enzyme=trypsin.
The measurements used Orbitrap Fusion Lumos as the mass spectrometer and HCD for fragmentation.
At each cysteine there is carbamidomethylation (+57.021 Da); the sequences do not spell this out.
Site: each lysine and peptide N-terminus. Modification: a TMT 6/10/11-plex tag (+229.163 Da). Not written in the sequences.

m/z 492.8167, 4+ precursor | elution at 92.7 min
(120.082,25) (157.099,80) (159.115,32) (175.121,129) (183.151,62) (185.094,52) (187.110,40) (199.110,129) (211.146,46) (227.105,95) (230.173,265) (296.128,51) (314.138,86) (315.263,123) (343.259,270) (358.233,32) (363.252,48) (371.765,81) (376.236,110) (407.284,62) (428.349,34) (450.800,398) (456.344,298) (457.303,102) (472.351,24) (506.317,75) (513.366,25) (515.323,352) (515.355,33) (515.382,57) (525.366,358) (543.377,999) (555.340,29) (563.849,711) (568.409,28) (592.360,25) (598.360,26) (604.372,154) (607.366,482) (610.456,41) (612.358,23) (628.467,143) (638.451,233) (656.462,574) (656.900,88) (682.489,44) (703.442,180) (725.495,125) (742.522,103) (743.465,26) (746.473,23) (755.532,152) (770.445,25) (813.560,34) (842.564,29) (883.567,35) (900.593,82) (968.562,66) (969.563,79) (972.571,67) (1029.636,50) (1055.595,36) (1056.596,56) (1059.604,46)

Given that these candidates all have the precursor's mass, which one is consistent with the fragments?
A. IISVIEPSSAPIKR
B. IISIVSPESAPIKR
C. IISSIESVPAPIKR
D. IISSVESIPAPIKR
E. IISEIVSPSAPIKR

Best fit: B

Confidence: near certain
Assignments: internal-SP-CO at 157.099, internal-VS-CO at 159.115, y1 at 175.121, internal-PI-CO at 183.151, internal-SP at 185.094, internal-VS at 187.110, internal-PE-CO at 199.110, internal-PI at 211.146, internal-PE at 227.105, cleaved tag at 230.173, internal-SPE-H2O at 296.128, internal-SPE at 314.138, a1 at 315.263, b1 at 343.259, y4-NH3^2+ at 363.252, y4^2+ at 371.765, y8^3+ at 376.236, y5^2+ at 407.284, a2 at 428.349, y6^2+ at 450.800, b2 at 456.344, y7-H2O^2+ at 506.317, y7^2+ at 515.323, y2-NH3 at 515.355, a3 at 515.382, b3-H2O at 525.366, b3 at 543.377, y8-NH3^2+ at 555.340, y8^2+ at 563.849, internal-PIK at 568.409, y9-H2O^2+ at 598.360, y9^2+ at 607.366, a4 at 628.467, b4-H2O at 638.451, b4 at 656.462, y10^2+ at 656.900, y4-NH3 at 725.495, y4 at 742.522, b5 at 755.532, y5 at 813.560, b6 at 842.564, y6-NH3 at 883.567, y6 at 900.593, y7 at 1029.636